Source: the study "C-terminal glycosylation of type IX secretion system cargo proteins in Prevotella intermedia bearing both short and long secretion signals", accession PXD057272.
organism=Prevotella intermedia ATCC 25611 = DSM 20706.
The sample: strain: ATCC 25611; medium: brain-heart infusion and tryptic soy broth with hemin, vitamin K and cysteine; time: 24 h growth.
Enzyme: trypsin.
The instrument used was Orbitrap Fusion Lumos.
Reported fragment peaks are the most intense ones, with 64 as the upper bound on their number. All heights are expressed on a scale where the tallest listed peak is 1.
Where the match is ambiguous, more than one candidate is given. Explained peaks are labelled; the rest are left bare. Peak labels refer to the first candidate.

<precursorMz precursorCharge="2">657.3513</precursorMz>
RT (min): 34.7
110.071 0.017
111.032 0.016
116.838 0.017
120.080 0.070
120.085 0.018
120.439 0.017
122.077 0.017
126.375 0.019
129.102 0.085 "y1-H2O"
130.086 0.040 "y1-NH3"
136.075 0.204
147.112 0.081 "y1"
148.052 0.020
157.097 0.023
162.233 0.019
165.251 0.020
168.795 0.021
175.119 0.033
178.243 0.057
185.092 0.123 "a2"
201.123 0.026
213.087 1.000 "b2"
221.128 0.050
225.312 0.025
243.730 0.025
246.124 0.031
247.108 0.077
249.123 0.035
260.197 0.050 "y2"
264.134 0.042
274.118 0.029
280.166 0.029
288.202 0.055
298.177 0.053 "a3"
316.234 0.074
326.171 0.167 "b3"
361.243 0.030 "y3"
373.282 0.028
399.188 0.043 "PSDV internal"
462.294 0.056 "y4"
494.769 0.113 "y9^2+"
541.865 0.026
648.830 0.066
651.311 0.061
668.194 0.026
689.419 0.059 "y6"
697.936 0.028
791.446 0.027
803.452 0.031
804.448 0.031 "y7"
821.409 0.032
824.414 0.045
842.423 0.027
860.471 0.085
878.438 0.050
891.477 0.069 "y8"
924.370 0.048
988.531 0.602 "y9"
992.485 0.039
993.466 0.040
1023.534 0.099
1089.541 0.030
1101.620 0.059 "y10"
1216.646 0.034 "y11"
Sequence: PDIPSDVQTTLK, 99%
Modified residues: none | Monoisotopic mass: 1312.6874 Da | Error: +0.5 ppm | Backbone bonds with an ion: 10 of 11 | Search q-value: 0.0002 | Observed mass: 1312.688 Da | Residues the ladder does not order: V7-Q8